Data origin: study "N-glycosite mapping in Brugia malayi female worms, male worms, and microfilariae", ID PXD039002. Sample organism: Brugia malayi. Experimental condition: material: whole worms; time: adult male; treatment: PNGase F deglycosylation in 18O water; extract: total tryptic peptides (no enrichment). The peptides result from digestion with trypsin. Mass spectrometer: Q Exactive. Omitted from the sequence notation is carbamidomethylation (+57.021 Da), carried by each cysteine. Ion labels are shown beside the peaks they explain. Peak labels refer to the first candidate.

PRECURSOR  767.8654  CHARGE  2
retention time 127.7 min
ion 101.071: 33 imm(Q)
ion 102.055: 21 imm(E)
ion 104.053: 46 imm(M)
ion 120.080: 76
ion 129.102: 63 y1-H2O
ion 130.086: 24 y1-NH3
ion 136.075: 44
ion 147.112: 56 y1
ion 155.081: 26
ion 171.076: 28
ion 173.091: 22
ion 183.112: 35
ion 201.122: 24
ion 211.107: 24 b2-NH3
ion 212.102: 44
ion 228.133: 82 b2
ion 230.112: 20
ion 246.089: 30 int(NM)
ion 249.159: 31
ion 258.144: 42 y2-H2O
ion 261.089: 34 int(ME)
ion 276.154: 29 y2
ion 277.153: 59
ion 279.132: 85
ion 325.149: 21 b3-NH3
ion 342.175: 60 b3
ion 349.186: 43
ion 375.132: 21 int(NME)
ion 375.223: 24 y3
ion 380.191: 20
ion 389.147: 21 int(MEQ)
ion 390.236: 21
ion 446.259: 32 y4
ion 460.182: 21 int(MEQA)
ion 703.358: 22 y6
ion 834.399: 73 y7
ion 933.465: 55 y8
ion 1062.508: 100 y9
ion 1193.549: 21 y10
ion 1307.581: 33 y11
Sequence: LNNMEVMEQAVEK
Assignment confidence: 0.99
Mods: none
Molecular formula: C63H107N17O23S2
Explained intensity: 63%
Bond coverage: 10 of 12
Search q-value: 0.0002
Protein match: Bm5950, isoform a (Bm5950, A0A0J9XPZ5)
Location: 85-97
Protein's organism: Brugia malayi
Neutral mass: 1533.716 Da